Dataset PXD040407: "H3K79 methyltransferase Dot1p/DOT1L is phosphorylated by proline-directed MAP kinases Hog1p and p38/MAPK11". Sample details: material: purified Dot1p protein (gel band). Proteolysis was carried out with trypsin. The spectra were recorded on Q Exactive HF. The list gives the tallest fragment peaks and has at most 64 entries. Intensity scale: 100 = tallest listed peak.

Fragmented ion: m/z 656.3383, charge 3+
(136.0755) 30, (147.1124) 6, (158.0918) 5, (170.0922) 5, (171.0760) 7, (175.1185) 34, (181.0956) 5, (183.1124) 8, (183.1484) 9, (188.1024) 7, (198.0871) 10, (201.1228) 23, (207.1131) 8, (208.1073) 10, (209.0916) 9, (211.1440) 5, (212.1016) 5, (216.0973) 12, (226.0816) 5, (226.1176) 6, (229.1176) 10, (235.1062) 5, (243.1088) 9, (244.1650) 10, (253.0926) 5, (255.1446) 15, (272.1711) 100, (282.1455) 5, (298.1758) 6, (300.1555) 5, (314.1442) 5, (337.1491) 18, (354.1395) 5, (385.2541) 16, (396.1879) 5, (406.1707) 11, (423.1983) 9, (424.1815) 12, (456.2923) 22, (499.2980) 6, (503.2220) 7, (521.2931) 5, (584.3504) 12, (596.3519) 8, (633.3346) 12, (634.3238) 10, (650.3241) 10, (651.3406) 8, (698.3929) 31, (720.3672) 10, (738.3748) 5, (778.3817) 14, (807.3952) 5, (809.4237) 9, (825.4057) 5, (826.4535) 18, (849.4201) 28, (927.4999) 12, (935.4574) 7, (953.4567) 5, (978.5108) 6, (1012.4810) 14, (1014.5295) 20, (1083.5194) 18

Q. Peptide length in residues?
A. It has 18 residues.

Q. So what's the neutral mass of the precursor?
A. With 1.00728 as the proton mass, (m/z − 1.00728) × 3 = 1965.993 Da.

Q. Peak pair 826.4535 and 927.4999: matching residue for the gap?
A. gap=101.0464; residue=threonine (T); residue mass=101.0477

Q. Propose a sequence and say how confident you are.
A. QPQSPLSSQSTQNQAIPR
Posterior probability: 0.99

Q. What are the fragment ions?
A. y1-17 at 158.0918, y1 at 175.1185, int(LS-18) at 183.1124, int(PL-28) at 183.1484, int(QS-28) at 188.1024, int(QS-18) at 198.0871, int(LS) at 201.1228, b2-18 at 208.1073, b2-17 at 209.0916, int(PL) at 211.1440, int(QS) at 216.0973, b2 at 226.1176, int(QN) at 243.1088, y2-17 at 255.1446, y2 at 272.1711, int(SPL) at 298.1758, int(NQA) at 314.1442, b3-17 at 337.1491, y3 at 385.2541, b4-18 at 423.1983, b4-17 at 424.1815, y4 at 456.2923, y5 at 584.3504, b6-18 at 633.3346, b6-17 at 634.3238, prec-18^3 at 650.3241, b6 at 651.3406, y6 at 698.3929, b7-18 at 720.3672, b7 at 738.3748, b8-18 at 807.3952, y7-17 at 809.4237, b8 at 825.4057, y7 at 826.4535, y8 at 927.4999, b9-18 at 935.4574, b9 at 953.4567, y9 at 1014.5295

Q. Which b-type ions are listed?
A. b2, b6, b7, b8 and b9.

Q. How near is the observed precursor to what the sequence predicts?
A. Expected m/z 656.3362; deviation +3.2 ppm.